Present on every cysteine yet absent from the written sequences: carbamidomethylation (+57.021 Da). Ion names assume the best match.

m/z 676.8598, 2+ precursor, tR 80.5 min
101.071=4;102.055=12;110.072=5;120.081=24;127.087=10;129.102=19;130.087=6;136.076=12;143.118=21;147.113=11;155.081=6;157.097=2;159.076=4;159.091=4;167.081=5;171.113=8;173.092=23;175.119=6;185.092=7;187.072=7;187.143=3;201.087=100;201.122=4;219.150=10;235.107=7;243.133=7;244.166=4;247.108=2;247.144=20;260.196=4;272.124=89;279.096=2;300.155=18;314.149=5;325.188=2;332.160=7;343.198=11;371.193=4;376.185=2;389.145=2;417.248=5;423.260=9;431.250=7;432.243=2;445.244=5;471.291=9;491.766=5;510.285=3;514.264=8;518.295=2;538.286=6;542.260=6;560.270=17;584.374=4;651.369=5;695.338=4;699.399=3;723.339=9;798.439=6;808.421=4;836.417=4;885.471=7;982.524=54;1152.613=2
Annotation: 147.113 y1 +K, 260.196 y2 +L, 423.260 y3 +Y, 538.286 y4 +D, 651.369 y5 +L, 798.439 y6 +F, 885.471 y7 +S, 982.524 y8 +P, 491.766 y8 2+, 201.087 b2 +AE, 272.124 b3 +A, 371.193 b4 +V, 129.102 y1-H2O, 130.087 y1-NH3, 173.092 a2, 343.198 a4, 143.118 internal AV-CO, 157.097 internal PS-CO, 167.081 internal PS-H2O, 171.113 internal AV, 185.092 internal PS, 235.107 internal SF, 279.096 internal DY, 300.155 internal EAV, 314.149 internal PSF-H2O, 332.160 internal PSF, 376.185 internal FLD, 445.244 internal PSFL, 560.270 internal PSFLD, 723.339 internal PSFLDY, 102.055 imm(E), 120.081 imm(F), 136.076 imm(Y)
Sequence: AEAVPSFLDYLK, 99%
Chemical formula: C64H97N13O19
Share of listed intensity explained: 76%
Bonds covered: 10 of 11
Taxon: Dreissena polymorpha
Neutral mass: 1351.705 Da
Order taken from the database: A1-E2

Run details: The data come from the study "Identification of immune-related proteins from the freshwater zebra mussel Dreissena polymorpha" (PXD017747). Material from Dreissena polymorpha was analysed. Proteins were proteolysed with trypsin. Recorded on Q Exactive HF.